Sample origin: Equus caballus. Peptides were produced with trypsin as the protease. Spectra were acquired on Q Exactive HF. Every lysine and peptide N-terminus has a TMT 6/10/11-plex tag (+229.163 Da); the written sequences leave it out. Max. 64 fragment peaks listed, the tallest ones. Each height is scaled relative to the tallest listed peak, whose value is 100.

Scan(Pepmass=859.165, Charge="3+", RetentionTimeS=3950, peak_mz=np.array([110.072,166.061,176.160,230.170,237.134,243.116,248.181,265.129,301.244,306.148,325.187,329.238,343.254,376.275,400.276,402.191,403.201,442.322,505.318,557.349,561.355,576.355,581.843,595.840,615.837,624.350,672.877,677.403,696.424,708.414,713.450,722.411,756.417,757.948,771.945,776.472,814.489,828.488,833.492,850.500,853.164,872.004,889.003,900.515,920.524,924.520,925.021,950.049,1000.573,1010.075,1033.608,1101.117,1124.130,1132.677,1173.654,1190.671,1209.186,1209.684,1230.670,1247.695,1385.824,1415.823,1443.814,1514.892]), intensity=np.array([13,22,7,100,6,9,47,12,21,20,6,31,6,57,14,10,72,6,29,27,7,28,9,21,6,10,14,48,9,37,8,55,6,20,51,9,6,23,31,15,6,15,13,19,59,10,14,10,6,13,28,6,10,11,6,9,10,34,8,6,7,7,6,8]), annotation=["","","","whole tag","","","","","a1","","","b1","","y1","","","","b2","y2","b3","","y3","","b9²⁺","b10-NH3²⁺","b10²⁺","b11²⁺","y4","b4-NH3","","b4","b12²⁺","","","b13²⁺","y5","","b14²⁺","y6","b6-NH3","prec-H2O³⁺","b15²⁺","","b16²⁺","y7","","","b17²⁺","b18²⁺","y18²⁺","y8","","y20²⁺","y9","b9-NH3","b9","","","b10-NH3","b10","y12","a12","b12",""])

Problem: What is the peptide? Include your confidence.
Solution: VLDRPGPPEGPVVISGVTAEK - high, 99%

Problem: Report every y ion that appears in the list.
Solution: y1, y2, y3, y4, y5, y6, y7, y8, y9, y12, y18 and y20.

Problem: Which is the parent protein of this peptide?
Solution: Titin (TTN, A0A5F5PKC5), residues 23523 to 23543.

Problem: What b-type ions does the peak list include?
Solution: b1, b2, b3, b4, b9, b10, b11, b12, b13, b14, b15, b16, b17 and b18.

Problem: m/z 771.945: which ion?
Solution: It is b13²⁺ at m/z 771.945: the first 13 residues (VLDRPGPPEGPVV), charge 2+.